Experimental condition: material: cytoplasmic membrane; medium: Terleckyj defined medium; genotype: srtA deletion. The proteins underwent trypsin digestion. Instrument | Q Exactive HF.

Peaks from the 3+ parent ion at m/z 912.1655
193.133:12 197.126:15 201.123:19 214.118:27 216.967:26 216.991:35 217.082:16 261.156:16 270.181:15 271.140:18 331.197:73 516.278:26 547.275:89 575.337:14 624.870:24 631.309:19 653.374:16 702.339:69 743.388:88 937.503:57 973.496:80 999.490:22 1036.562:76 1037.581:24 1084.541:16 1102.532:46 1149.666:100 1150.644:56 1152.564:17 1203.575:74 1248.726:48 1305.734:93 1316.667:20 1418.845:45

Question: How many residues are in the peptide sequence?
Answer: It has 26 residues.

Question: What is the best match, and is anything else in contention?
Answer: RLPVIENDVLVGLLTEGTIADANPSK (0.90)

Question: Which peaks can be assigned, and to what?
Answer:
  331.20 y_3+ +PSK
  516.28 y_5+ +AN
  631.31 y_6+ +D
  702.34 y_7+ +A
  973.50 y_10+ +GTI
  1102.53 y_11+ +E
  1203.58 y_12+ +T
  1316.67 y_13+ +L
  937.50 b_8+
  1036.56 b_9+ +V
  1149.67 b_10+ +L
  575.34 b_10++
  1248.73 b_11+ +V
  624.87 b_11++
  1305.73 b_12+ +G
  653.37 b_12++
  1418.85 b_13+ +L
  214.12 y_4-H2O++
  1084.54 y_11-H2O+
  197.13 internal-PV
  270.18 internal-LVG

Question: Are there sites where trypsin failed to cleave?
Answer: Yes: after R1 (1 in all).